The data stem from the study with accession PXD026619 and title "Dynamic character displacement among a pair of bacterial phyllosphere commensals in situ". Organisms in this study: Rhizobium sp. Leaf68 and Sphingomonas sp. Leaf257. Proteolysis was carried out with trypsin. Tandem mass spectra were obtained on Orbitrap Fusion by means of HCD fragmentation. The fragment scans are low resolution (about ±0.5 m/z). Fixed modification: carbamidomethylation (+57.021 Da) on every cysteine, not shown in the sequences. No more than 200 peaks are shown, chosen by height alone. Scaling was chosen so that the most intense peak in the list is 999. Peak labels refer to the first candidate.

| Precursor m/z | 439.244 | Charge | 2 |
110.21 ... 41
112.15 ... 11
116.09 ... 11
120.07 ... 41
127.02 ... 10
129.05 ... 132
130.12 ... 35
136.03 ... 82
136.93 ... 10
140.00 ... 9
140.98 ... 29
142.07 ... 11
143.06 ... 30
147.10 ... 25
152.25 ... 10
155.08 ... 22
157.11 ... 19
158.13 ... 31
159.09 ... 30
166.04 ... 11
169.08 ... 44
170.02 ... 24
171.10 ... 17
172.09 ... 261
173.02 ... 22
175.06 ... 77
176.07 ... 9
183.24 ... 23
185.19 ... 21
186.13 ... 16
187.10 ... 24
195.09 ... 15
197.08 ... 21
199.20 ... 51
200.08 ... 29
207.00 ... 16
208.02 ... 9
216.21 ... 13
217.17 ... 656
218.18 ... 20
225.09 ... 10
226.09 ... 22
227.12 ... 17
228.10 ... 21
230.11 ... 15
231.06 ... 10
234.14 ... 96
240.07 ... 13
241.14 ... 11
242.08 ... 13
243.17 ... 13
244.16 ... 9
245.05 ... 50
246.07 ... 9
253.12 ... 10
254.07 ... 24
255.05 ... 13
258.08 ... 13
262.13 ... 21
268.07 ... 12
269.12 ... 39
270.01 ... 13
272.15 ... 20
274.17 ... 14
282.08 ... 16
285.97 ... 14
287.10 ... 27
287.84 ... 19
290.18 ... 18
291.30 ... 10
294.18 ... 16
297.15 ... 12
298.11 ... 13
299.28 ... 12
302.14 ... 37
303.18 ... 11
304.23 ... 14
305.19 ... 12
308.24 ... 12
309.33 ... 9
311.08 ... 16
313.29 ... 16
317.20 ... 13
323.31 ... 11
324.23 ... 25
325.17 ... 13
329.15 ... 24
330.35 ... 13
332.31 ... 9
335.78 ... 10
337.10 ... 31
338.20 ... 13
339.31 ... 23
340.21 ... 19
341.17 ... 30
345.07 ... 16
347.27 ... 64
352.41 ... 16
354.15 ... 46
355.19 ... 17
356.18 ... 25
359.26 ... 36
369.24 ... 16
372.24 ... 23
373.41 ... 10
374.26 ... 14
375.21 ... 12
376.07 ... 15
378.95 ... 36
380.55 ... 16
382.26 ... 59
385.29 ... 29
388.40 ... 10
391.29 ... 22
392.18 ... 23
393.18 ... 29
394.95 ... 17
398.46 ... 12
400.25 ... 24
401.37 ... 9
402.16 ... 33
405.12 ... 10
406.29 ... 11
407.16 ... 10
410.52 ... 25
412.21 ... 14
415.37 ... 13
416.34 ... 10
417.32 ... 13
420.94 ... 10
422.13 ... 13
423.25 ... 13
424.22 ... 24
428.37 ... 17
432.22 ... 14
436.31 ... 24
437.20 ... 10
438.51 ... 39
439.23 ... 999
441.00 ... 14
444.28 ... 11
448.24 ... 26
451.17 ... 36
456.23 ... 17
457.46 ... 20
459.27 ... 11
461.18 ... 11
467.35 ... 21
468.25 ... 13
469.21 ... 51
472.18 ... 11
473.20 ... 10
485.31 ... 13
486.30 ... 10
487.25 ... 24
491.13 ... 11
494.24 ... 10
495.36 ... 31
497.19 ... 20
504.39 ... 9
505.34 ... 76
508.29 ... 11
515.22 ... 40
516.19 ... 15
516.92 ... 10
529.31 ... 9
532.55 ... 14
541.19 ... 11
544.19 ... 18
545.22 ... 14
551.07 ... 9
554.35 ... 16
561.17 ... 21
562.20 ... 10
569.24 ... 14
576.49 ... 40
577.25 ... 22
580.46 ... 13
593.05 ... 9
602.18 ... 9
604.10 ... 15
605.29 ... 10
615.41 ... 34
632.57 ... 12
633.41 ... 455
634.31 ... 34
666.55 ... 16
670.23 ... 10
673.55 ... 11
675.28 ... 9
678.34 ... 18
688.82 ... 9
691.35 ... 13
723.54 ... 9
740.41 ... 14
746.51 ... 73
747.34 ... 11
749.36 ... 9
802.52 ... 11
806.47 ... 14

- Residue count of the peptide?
  Length: 9 residues.

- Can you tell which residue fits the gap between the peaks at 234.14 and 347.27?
  The match is leucine or isoleucine (L/I): gap 113.13, residue mass 113.08.

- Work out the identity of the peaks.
  147.10 -> y1 +K | 234.14 -> y2 +S | 347.27 -> y3 +L | 505.34 -> y5 +GT | 633.41 -> y7 +GA | 746.51 -> y8 +I | 129.05 -> y1-H2O | 615.41 -> y7-H2O | 412.21 -> b5-H2O | 217.17 -> a2 | 274.17 -> a3 | 634.31 -> y7 13C | 747.34 -> y8 13C

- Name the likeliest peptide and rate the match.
  MIGAGTLSK, secure

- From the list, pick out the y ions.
  y1, y2, y3, y5, y7 and y8.

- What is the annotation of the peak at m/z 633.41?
  m/z 633.41 = y7; the last 7 residues (GAGTLSK), charge 1+.